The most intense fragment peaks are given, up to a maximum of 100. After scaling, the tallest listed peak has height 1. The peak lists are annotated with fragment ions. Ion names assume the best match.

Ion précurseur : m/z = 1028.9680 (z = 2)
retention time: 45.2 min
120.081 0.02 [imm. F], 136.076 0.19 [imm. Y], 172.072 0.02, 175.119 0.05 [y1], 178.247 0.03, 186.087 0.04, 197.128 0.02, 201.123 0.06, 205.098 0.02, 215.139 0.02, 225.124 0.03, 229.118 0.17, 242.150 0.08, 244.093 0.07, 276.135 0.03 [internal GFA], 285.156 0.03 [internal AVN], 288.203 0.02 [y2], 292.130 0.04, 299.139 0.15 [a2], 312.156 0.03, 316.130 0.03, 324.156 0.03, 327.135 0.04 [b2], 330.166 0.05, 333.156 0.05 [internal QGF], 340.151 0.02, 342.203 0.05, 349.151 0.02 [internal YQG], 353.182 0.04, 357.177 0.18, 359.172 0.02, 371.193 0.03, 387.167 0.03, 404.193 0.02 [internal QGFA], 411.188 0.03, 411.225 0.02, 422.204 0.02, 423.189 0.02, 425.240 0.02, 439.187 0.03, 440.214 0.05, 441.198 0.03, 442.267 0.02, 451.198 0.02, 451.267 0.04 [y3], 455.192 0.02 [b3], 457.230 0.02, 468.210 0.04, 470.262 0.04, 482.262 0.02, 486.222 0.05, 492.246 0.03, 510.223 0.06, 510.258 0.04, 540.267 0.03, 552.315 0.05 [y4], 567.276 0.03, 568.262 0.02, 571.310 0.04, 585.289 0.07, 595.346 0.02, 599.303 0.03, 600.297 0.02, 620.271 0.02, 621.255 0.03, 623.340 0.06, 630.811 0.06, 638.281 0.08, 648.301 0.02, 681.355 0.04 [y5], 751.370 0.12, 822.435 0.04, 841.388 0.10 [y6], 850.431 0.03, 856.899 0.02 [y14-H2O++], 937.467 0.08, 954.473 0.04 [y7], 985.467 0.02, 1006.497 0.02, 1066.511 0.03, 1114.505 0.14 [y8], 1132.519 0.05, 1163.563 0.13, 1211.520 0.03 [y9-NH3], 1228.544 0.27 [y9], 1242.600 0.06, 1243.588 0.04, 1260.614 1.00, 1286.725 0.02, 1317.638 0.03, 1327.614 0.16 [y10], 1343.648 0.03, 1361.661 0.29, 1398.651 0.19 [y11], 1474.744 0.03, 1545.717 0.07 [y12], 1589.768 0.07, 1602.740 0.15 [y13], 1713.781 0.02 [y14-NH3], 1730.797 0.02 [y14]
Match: YYQGFAVNC(cam)IC(cam)ETYLR - 0.99
Modified residues: carbamidomethylation on C9 and carbamidomethylation on C11
Chemical formula: C92H133N23O27S2
Calculated monoisotopic mass: 2055.9183 Da
Bonds covered: 14 of 15
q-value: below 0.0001
Taxon: Prevotella intermedia
Neutral mass: 2055.921 Da

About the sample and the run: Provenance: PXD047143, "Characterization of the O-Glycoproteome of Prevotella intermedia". Source organism: Prevotella intermedia ATCC 25611 = DSM 20706. Sample details: strain: ATCC 25611. Proteins were proteolysed with trypsin. Data were collected on Orbitrap Fusion Lumos.